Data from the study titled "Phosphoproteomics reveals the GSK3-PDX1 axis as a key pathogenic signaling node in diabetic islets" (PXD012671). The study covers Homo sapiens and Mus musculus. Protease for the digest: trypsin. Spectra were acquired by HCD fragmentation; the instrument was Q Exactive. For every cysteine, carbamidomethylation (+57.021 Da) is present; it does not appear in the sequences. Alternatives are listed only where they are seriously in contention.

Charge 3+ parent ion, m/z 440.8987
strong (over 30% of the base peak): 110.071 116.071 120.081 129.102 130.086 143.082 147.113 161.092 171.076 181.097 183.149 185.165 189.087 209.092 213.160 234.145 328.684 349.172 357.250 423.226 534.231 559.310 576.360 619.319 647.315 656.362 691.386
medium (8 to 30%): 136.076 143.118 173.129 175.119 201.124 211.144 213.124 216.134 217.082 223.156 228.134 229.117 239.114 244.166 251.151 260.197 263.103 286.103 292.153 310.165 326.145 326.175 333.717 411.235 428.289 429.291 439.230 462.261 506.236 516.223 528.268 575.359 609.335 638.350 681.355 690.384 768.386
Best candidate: EPSTHIPPLDSK
Certainty: 0.99
Modifications: none
Error: +1.6 ppm
Backbone bonds with an ion: 6 of 11
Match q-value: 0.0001
From protein: Protein phosphatase 1 regulatory subunit 1A (PPP1R1A, Q13522)
Position in protein: 155-166
Taxon: Homo sapiens
Neutral mass: 1319.674 Da
Order not shown by the fragments: E1-I6
Assigned peaks: 110.07 = immonium H | 129.10 = y1-H2O | 130.09 = y1-NH3 | 147.11 = y1 | 209.09 = b2-H2O | 216.13 = y2-H2O | 234.15 = y2 | 326.15 = int(STH) | 328.68 = y6++ | 349.17 = y3 | 423.23 = int(PPLD) | 439.23 = int(STHI) | 462.26 = y4 | 534.23 = b5-H2O | 559.31 = y5 | 638.35 = y6-H2O | 647.32 = b6-H2O | 656.36 = y6
Likely interfering peptide: STDFAPIK (2+), giving 189.09 = b2 | 260.20 = y2 | 357.25 = y3 | 428.29 = y4 | 575.36 = y5 | 690.38 = y6